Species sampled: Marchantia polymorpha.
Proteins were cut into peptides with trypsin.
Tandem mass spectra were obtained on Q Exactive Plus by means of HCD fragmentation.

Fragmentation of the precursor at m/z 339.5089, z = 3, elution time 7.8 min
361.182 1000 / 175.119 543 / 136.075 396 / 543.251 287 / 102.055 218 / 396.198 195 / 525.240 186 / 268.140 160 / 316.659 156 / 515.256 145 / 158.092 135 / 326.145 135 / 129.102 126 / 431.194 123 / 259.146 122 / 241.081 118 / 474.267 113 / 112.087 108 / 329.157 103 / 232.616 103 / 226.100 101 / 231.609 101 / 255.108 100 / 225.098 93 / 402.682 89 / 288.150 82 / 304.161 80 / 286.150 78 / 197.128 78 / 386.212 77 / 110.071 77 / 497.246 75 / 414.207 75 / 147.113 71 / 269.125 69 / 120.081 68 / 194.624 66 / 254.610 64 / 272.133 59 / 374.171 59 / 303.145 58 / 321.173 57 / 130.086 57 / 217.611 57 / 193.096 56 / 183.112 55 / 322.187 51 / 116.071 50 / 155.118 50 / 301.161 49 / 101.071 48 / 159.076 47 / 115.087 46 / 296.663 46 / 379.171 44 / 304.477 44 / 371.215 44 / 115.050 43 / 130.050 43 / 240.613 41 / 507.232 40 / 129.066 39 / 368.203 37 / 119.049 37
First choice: ERQELGER, probability 0.99
Modifications: none
Error: +0.2 ppm
Source protein: Chaperonin-like RbcX protein (AXG93_4360s1180, A0A176W1C3)
Residues: 156-163
Organism: Marchantia polymorpha
Matched peaks: 361.182 (y3), 175.119 (y1), 543.251 (b4), 102.055 (a1), 396.198 (b3-H2O), 525.240 (b4-H2O), 268.140 (b2-H2O), 515.256 (a4), 158.092 (y1-NH3), 474.267 (y4), 112.087 (imm. R-NH3), 304.161 (y2), 286.150 (b2), 386.212 (a3), 414.207 (b3), 269.125 (b2-NH3), 101.071 (imm. Q)